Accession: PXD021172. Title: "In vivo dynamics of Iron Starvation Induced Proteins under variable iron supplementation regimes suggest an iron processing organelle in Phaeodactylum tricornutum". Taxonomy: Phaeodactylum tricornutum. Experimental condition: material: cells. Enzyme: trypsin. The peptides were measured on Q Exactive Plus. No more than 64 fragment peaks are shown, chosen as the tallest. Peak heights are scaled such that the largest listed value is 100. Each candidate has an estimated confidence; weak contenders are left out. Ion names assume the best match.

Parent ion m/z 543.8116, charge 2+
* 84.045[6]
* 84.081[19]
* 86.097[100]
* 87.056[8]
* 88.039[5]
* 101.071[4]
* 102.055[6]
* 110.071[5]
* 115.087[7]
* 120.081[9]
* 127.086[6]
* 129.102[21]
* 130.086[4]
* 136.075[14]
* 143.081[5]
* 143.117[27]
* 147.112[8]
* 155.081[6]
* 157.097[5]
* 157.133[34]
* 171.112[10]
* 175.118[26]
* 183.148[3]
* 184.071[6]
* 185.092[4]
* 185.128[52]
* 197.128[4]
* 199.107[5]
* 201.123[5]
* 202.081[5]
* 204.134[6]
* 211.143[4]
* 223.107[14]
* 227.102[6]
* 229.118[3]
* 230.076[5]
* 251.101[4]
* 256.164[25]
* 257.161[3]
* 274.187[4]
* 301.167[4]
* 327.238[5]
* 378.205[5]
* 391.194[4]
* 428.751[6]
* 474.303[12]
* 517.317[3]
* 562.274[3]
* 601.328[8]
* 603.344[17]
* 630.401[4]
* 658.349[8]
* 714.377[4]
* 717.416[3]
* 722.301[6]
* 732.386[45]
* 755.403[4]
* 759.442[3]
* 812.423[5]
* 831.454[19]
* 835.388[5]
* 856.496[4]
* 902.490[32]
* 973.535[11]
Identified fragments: 175.118 y1 +R; 274.187 y2 +V; 474.303 y4 +TV; 603.344 y5 +E; 732.386 y6 +E; 831.454 y7 +V; 902.490 y8 +A; 973.535 y9 +A; 185.128 b2 +LA; 256.164 b3 +A; 257.161 y2-NH3; 157.133 a2; 115.087 int AA-CO; 143.081 int AA; 143.117 int AV-CO; 171.112 int AV; 201.123 int TV; 229.118 int VE; 84.045 immonium E-H2O; 86.097 immonium L/I; 102.055 immonium E
Peptide candidates:
* LAAVEETVVR - confident
Chemical formula: C47H83N13O16
Calculated monoisotopic mass: 1085.6081 Da
Precursor mass error: +0.5 ppm
Share of listed intensity explained: 63%
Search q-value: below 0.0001
From protein: Uncharacterized protein (PTTT1_LOCUS29777, A0A8J9TPZ3)
Taxon: Phaeodactylum tricornutum
Order not shown by the fragments: T7-V8
Apparently also in the isolation window: NKVYNLSGPGPITDR (3+), giving 391.194 y3; 601.328 y5; 658.349 y6; 755.403 y7; 812.423 y8